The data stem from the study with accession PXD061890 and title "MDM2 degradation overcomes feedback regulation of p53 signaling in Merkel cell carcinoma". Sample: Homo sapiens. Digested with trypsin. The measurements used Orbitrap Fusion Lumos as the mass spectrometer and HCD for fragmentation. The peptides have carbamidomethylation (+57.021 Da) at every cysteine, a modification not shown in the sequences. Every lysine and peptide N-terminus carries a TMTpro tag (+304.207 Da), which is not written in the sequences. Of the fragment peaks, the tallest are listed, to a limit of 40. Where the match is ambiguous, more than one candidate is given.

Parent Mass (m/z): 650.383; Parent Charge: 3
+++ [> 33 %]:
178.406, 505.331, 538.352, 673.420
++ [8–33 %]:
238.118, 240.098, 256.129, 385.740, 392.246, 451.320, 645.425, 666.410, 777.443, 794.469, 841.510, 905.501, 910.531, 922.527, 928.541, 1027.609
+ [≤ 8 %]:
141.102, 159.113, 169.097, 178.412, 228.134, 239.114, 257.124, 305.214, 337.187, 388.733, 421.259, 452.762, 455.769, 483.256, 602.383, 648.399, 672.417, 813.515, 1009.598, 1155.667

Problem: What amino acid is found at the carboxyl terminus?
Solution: Residue: lysine (K).

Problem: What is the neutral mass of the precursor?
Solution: Computed: 1948.127 Da. Method: (m/z − 1.00728) × 3.

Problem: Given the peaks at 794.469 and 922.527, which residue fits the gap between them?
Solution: The difference is 128.058, which corresponds to glutamine (Q), residue mass 128.059.

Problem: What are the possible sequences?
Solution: SLPAPASVQQQSK (0.99)

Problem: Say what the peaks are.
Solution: 141.102: int(PA-CO) | 169.097: int(PA) | 228.134: int(VQ) | 238.118: int(PAS-H2O) | 256.129: int(PAS) | 257.124: int(QQ) | 305.214: intact tag | 337.187: int(PAPA) | 388.733: y4-H2O^2 | 392.246: b1 | 451.320: y1 | 452.762: y5-H2O^2 | 483.256: int(PASVQ) | 505.331: b2 | 538.352: y2 | 602.383: b3 | 645.425: a4 | 648.399: y3-H2O | 666.410: y3 | 673.420: b4 | 777.443: y4-NH3 | 794.469: y4 | 813.515: a6 | 841.510: b6 | 905.501: y5-NH3 | 910.531: b7-H2O | 922.527: y5 | 928.541: b7 | 1009.598: b8-H2O | 1027.609: b8 | 1155.667: b9

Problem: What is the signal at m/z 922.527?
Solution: The annotation at m/z 922.527 is y5, which stands for the last 5 residues (QQQSK), charge 1+.